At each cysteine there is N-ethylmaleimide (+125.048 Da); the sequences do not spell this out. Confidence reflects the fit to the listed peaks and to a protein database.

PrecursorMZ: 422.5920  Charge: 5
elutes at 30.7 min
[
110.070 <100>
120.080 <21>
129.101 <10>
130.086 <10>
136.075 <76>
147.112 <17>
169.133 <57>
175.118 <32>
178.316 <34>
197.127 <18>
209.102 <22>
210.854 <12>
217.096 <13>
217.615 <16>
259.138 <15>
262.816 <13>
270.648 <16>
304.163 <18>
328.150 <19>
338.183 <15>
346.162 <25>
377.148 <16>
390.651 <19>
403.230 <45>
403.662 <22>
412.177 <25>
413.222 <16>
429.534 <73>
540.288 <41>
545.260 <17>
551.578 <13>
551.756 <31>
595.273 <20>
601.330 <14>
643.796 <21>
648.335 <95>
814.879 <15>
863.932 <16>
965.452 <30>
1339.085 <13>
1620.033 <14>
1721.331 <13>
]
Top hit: AHHAQYDPSHDFYHVER
Chance of being right: 0.99
Not ruled out: none
Modifications: none
Calculated mass: 2107.9249 Da
Precursor error: -0.6 ppm
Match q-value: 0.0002
Precursor neutral mass: 2107.924 Da
Ion assignments: {"Imm-H": 110.070, "Imm-F": 120.080, "Imm-Y": 136.075, "y1": 175.118, "b2": 209.102, "y4 2+": 270.648, "y2": 304.163, "b3-H2O": 328.150, "b3": 346.162, "y3": 403.230, "b7-NH3 2+": 403.662, "b7 2+": 412.177, "y10 3+": 429.534, "y4": 540.288, "b5": 545.260, "y8 2+": 551.756, "y9 2+": 595.273, "y10 2+": 643.796, "y7": 965.452}

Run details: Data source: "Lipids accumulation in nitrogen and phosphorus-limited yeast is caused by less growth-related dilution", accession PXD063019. Species in the dataset: Yarrowia lipolytica and Rhodotorula toruloides. Sample details: strain: IFO0880; material: cells; method: label-free data-dependent acquisition, Orbitrap Fusion Lumos. For digestion, trypsin was used. MS2 fragmentation method: HCD.